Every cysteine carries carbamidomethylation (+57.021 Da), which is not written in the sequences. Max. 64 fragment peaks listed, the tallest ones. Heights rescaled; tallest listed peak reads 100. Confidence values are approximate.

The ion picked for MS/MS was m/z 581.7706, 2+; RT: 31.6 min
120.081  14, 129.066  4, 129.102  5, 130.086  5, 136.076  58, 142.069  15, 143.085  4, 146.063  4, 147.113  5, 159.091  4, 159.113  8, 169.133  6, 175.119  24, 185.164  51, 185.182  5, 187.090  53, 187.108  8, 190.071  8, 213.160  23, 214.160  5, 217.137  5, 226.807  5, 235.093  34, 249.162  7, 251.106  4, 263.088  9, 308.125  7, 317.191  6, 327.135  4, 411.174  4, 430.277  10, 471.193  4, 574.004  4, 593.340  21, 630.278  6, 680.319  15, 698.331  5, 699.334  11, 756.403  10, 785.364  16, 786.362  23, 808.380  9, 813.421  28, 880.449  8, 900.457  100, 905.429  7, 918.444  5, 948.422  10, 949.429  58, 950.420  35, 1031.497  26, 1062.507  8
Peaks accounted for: y1 +R 175.119, y3 +AA 317.191, y4 +L 430.277, y5 +Y 593.340, y6 +Y 756.403, y7 +G 813.421, y8 +S 900.457, y9 +M 1031.497, b2 +MM 263.088, a2 235.093, int. SGY 308.125, int. YY 327.135, imm(Y) 136.076
Proposed peptide: MMSGYYLAAR
Match confidence: almost certain
Alternative assignments: none
Chemical formula: C51H79N13O14S2 | Mass error: -3.8 ppm | Bond coverage: 8 of 9 | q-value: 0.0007 | Observed mass: 1161.527 Da

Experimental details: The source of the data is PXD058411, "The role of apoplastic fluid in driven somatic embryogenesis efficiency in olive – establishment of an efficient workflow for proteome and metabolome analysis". In terms of species, the sample is from Olea europaea subsp. europaea. The sample: strain: cultivar Galega vulgar, embryogenic line; material: conditioned culture medium (secretome). For digestion, trypsin was used. Measurements were performed with Orbitrap Exploris 240 as the instrument.